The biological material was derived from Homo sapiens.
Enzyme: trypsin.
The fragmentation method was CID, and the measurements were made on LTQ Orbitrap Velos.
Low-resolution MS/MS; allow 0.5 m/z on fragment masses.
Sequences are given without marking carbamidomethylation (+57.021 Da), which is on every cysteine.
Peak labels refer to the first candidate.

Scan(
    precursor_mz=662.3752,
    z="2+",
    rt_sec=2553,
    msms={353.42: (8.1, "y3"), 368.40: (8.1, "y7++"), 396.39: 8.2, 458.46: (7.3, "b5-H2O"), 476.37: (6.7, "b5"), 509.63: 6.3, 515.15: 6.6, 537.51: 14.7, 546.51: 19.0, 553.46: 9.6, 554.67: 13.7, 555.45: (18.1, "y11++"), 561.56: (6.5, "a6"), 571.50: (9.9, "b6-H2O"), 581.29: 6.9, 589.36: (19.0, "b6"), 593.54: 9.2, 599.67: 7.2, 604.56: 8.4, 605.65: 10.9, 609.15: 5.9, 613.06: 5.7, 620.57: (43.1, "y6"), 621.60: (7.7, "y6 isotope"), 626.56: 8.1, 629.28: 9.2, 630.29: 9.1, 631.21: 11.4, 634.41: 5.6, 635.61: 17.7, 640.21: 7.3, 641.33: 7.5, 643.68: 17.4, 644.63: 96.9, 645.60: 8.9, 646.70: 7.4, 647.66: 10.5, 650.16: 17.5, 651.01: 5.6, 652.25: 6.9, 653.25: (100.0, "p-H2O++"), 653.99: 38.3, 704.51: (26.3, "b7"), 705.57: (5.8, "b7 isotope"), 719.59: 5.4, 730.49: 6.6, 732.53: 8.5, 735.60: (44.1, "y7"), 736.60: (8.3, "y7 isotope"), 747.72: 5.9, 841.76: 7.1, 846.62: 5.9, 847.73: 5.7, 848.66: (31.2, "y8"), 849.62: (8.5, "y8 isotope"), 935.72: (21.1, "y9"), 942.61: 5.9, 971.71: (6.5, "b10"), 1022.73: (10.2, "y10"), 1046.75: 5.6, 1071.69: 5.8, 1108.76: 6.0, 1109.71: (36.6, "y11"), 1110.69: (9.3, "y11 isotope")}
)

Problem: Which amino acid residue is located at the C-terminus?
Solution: That is lysine (K).

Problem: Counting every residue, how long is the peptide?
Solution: Number of residues: 13.

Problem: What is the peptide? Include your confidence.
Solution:
* LTSSSIDPGLSIK[Label:13C(6)], 99%

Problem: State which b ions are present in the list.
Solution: b5, b6, b7 and b10.

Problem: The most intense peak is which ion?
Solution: The m/z 653.25 peak is p-H2O++, meaning the whole peptide after loss of water.

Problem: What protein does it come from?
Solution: Deoxynucleotidyltransferase terminal-interacting protein 2 (DNTTIP2, Q5QJE6), residues 559 to 571.

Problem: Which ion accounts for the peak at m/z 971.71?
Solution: At m/z 971.71: b10, corresponding to the first 10 residues (LTSSSIDPGL), charge 1+.